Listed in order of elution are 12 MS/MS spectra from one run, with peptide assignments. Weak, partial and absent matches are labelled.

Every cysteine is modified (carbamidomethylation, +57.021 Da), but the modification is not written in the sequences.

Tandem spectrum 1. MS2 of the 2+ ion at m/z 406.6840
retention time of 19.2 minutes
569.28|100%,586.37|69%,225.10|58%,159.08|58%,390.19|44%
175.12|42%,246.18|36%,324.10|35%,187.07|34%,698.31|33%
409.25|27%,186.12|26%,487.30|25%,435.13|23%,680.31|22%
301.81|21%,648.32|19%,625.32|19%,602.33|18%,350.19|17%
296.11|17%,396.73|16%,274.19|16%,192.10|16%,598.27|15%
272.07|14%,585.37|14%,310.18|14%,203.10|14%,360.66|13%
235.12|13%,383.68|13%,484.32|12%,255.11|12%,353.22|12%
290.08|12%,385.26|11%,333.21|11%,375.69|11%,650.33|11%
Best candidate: GGECYVK (fair)
Measured neutral mass: 811.353 Da
Annotation: 569.28 y4 | 246.18 y2 | 698.31 y5 | 409.25 y3 | 680.31 y5-H2O

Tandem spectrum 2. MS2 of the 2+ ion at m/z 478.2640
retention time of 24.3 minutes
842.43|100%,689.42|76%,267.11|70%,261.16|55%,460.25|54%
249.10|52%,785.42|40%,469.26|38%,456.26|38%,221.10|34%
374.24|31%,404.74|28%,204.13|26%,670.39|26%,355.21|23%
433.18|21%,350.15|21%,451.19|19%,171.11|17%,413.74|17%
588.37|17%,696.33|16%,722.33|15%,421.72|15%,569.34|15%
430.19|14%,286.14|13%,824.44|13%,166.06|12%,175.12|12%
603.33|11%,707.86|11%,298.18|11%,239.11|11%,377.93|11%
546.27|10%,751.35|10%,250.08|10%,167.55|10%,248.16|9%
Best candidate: IGDTITHAK (good)
Intensity explained: 31%
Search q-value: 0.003
Measured neutral mass: 954.513 Da
Annotation: 842.43 y8 | 785.42 y7 | 469.26 parent-H2O++ | 456.26 y4 | 670.39 y6 | 355.21 y3 | 171.11 b2 | 421.72 y8++ | 569.34 y5 | 286.14 b3
Probable co-eluting peptide: EHTTIIGGK (2+, m/z 478.26): 204.13 y2 | 261.16 y3 | 267.11 b2 | 374.24 y4 | 588.37 y6 | 689.42 y7

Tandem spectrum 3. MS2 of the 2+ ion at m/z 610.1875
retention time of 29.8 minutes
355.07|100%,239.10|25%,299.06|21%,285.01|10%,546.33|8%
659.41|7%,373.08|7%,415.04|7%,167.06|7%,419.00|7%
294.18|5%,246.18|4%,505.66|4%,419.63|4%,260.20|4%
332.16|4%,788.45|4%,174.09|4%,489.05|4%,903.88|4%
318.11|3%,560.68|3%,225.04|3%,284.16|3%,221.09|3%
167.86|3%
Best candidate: none found
Measured neutral mass: 1218.360 Da

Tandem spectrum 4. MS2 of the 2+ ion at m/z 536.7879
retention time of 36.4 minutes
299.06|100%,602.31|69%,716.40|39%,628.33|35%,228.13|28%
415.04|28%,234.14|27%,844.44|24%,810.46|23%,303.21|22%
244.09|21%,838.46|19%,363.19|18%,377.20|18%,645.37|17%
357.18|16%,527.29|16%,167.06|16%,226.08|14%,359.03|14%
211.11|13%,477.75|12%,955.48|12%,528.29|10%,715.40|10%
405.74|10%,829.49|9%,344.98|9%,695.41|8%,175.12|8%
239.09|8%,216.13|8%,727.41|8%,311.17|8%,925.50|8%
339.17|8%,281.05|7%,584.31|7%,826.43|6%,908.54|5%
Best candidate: ENIANLDKR (fair)
Measured neutral mass: 1071.561 Da
Annotation: 716.40 y6 | 303.21 y2 | 244.09 b2 | 645.37 y5 | 357.18 b3 | 226.08 b2-H2O | 829.49 y7 | 175.12 y1 | 339.17 b3-H2O

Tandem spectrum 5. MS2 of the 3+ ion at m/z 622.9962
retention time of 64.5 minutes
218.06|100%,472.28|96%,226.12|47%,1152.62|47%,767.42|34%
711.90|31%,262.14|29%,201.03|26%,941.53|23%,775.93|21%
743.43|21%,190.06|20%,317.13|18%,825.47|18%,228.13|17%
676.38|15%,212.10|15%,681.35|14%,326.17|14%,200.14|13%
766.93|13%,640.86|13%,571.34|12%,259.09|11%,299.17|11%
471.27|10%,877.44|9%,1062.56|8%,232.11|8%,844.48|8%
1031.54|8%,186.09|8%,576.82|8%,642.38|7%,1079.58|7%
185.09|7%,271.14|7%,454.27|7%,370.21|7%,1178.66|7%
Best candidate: unassigned
Measured neutral mass: 1865.967 Da

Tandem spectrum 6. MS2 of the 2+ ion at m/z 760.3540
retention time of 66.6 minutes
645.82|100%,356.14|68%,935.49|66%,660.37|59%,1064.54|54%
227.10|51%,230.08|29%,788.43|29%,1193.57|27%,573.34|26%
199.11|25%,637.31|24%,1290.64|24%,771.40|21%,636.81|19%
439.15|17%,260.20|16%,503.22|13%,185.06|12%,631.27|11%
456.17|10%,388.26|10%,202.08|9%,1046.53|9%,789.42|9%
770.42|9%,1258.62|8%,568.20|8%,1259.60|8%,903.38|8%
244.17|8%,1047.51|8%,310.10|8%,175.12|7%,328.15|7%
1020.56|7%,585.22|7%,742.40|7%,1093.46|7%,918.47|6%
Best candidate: none found
Measured neutral mass: 1518.693 Da

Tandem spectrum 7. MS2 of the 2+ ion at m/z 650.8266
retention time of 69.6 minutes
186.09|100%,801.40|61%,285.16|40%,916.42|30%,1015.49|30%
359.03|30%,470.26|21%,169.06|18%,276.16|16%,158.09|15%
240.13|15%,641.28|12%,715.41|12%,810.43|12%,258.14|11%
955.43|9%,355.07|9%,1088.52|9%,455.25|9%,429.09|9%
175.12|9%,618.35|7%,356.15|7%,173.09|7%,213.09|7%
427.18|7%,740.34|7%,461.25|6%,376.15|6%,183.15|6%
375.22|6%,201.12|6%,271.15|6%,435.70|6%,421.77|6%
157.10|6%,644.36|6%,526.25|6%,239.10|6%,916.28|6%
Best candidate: unknown
Measured neutral mass: 1299.639 Da

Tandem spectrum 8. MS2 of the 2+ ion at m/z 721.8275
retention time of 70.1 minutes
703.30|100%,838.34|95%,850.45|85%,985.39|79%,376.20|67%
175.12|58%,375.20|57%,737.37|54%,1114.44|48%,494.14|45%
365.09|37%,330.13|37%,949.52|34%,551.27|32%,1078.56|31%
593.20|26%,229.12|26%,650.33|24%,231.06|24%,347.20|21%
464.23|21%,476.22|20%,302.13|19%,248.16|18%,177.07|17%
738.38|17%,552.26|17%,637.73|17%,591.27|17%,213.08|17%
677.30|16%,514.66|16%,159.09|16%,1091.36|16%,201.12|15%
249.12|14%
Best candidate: no confident match
Measured neutral mass: 1441.640 Da

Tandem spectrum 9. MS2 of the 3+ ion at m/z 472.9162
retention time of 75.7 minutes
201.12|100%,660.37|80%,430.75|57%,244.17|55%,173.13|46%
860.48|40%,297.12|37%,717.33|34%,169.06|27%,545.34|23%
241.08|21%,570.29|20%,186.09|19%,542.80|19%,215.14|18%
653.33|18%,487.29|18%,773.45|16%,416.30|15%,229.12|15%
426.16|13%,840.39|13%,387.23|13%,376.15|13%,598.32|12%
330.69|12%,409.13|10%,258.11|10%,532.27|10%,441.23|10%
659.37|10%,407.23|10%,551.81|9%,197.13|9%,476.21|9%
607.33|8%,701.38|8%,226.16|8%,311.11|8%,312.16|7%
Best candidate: not identified
Measured neutral mass: 1415.727 Da

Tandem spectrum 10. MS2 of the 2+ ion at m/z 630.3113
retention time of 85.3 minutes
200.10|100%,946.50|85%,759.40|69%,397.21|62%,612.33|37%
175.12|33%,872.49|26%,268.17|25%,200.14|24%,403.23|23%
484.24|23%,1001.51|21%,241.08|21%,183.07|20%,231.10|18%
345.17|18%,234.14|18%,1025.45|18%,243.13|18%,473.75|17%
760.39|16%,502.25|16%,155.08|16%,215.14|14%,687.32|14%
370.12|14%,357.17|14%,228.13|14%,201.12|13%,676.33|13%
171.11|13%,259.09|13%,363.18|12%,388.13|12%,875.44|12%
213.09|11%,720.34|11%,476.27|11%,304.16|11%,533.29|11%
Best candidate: no peptide assigned
Measured neutral mass: 1258.608 Da

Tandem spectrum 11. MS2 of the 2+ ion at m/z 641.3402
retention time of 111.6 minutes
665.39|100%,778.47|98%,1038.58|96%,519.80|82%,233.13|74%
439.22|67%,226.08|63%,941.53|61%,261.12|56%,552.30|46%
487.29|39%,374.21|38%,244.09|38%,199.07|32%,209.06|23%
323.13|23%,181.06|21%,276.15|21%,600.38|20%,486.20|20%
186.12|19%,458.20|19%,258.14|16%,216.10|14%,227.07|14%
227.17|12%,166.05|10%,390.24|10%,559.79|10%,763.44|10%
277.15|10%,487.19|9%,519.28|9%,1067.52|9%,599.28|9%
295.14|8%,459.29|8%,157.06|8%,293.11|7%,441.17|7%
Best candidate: not identified
Measured neutral mass: 1280.666 Da

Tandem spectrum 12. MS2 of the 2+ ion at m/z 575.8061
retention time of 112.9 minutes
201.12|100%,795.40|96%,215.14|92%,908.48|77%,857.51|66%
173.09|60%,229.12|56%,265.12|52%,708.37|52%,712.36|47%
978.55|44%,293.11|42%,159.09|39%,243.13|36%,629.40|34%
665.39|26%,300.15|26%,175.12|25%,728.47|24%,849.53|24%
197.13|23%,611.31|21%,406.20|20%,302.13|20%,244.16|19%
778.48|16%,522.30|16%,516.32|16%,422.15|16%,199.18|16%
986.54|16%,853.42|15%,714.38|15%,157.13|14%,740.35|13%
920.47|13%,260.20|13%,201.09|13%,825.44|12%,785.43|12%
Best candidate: EILSGEFSLR (fair)
Measured neutral mass: 1149.598 Da
Annotation: 795.40 y7 | 215.14 a2 | 908.48 y8 | 708.37 y6 | 243.13 b2 | 175.12 y1 | 522.30 y4

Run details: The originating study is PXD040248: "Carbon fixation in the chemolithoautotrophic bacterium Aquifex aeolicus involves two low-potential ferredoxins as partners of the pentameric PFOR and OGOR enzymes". The analysed material came from Aquifex aeolicus. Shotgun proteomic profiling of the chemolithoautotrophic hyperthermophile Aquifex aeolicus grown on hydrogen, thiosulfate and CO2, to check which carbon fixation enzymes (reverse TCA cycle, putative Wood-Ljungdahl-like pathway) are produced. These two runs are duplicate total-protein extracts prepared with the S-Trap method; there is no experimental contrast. Sample details: strain: VF5; material: cells; medium: SME mineral medium with thiosulfate under H2/CO2; time: late exponential phase; extract: total protein extract (5% SDS), S-Trap digestion. The protease used was trypsin. Data were collected with HCD fragmentation on Q Exactive.